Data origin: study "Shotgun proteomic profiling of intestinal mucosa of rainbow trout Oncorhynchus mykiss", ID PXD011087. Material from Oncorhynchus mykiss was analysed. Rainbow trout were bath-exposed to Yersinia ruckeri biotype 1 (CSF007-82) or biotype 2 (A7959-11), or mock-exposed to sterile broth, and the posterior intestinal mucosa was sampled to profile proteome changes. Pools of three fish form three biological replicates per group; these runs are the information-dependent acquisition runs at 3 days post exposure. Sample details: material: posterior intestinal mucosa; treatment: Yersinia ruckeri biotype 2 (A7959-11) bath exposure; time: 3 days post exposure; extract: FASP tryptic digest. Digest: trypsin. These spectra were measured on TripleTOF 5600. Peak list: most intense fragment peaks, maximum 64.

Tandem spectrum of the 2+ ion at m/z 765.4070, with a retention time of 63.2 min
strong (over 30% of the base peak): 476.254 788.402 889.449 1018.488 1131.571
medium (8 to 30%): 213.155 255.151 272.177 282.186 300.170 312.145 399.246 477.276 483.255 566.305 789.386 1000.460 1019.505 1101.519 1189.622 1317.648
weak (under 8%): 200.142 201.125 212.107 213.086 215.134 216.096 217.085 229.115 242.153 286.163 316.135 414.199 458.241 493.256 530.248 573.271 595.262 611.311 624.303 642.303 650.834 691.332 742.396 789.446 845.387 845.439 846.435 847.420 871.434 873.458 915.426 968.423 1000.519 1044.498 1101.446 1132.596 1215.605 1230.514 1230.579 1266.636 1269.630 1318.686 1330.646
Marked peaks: {"y4": 476.254, "y6": 691.332, "y7": 788.402, "y8": 889.449, "y9": 1018.488, "y10": 1131.571, "y11": 1317.648, "b3": 399.246, "y4-H2O": 458.241, "y5-NH3": 573.271, "y8-H2O": 871.434, "y9-H2O": 1000.460, "int TN": 216.096, "int WI-CO": 272.177, "int WI": 300.170, "int TPTN": 414.199}
Top hit: LVWIETPTNPTMK (possible); alternatively LVWLETPTNPTMK (unlikely)
The I/L forms fit the peaks equally well.